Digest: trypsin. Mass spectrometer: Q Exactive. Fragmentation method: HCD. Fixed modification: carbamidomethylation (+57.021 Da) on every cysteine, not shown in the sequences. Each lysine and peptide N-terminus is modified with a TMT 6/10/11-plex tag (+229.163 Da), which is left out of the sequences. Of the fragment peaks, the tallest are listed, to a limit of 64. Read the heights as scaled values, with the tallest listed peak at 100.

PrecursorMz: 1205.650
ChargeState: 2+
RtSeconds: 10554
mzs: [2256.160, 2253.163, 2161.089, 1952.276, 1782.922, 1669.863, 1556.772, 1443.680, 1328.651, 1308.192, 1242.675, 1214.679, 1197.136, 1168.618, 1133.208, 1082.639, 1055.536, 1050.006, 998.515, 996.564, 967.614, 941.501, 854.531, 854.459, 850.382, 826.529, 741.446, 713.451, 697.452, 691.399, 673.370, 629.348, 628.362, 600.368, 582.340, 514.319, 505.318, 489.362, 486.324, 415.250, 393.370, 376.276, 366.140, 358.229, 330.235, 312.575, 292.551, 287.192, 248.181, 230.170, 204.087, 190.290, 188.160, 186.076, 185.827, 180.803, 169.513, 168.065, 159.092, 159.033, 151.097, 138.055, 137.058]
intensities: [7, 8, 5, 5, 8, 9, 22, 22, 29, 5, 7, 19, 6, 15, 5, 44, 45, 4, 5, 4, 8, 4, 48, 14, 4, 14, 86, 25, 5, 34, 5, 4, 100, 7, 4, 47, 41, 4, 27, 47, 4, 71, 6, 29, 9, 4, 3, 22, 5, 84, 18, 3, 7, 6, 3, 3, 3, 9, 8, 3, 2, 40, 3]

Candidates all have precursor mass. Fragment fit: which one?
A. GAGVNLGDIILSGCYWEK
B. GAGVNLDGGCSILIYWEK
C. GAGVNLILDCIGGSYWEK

Final answer: C, GAGVNLILDCIGGSYWEK. Matched fragment ions of the b and y series: 13 for A, 13 for B and 22 for C.

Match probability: 99%
Assigned peaks: 628.36 = b5 | 741.45 = b6 | 230.17 = whole tag | 376.28 = y1 | 854.53 = b7 | 514.32 = b4 | 415.25 = b3 | 1055.54 = y7 | 1082.64 = b9 | 505.32 = y2 | 691.40 = y3 | 358.23 = b2 | 1328.65 = y9 | 486.32 = a4 | 713.45 = a6 | 1443.68 = y10 | 1556.77 = y11 | 287.19 = b1 | 1214.68 = a10 | 1168.62 = y8 | 826.53 = a7 | 854.46 = y4 | 330.24 = a2 | 967.61 = b8 | 159.09 = immonium W | 1782.92 = y13 | 1242.68 = b10 | 600.37 = a5 | 1197.14 = p-NH3++ | 998.52 = y6 | 941.50 = y5